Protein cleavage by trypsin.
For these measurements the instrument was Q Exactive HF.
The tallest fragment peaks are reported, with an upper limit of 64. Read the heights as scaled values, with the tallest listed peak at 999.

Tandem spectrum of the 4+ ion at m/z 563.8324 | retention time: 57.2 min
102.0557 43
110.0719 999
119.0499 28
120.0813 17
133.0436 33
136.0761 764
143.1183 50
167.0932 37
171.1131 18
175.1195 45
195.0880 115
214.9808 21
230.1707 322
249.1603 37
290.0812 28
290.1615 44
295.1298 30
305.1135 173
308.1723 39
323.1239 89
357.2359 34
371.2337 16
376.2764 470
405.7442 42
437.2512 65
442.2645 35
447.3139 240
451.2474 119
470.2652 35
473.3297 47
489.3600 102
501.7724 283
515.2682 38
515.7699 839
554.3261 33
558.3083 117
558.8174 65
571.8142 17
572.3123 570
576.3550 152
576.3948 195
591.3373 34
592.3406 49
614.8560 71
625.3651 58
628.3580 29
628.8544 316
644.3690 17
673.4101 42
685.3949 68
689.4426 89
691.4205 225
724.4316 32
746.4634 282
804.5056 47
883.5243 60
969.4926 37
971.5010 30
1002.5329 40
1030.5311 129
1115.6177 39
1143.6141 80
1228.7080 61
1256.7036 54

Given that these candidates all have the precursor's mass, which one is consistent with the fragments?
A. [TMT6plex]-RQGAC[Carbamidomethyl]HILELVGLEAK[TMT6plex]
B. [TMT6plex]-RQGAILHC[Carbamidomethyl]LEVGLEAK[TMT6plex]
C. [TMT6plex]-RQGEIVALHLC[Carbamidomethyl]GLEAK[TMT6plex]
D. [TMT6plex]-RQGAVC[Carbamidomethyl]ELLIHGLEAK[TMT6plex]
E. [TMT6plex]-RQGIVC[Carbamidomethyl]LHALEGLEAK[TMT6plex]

Select D ([TMT6plex]-RQGAVC[Carbamidomethyl]ELLIHGLEAK[TMT6plex]).

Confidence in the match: 99%
Ions assigned:
imm. E: 102.0557
imm. H: 110.0719
imm. C(cam): 133.0436
int(AV-CO): 143.1183
int(HG-CO): 167.0932
int(AV): 171.1131
int(HG): 195.0880
intact tag: 230.1707
int(C[Carbamidomethyl]E): 290.0812
int(IHG): 308.1723
b5++: 371.2337
y1: 376.2764
y6++: 442.2645
y2: 447.3139
b6++: 451.2474
b7++: 515.7699
b3-NH3: 554.3261
b8++: 572.3123
y3: 576.3550
b4-NH3: 625.3651
b9++: 628.8544
b10++: 685.3949
y4: 689.4426
b5-NH3: 724.4316
y5: 746.4634
y6: 883.5243
a7: 1002.5329
b7: 1030.5311
a8: 1115.6177
b8: 1143.6141
a9: 1228.7080
b9: 1256.7036